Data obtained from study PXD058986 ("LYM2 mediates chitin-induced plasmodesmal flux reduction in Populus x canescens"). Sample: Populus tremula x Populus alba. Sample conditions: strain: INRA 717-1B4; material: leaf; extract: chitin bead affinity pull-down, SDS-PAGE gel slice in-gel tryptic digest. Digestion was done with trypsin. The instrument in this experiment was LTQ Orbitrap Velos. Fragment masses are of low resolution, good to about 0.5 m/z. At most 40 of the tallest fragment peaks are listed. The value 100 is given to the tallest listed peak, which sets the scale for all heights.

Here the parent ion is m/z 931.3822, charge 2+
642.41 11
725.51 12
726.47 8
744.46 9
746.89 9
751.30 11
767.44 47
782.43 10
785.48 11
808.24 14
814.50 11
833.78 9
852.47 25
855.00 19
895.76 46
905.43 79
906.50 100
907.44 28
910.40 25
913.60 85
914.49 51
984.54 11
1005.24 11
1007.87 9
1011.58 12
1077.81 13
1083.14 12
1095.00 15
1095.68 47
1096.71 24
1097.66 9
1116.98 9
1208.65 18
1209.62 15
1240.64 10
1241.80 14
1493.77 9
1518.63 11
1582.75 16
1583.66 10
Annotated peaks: y6 at 751.30; b6 at 767.44; y7 at 852.47; b8-H2O at 905.43; b8-NH3 at 906.50; b8-NH3 M+1 at 907.44; y10 at 1095.68; y10 M+1 at 1096.71; y11 at 1208.65; y11 M+1 at 1209.62; b11 at 1240.64; b14 at 1582.75; b14 M+1 at 1583.66
Assignment: DYC[Carbamidomethyl]SQLGVSTENN[Deamidated]LTC[Carbamidomethyl], probability 0.50; else DYC[Carbamidomethyl]SQLGVSTEN[Deamidated]NLTC[Carbamidomethyl], probability 0.35; else other, probability 0.15
Same sequence; the site is what is uncertain.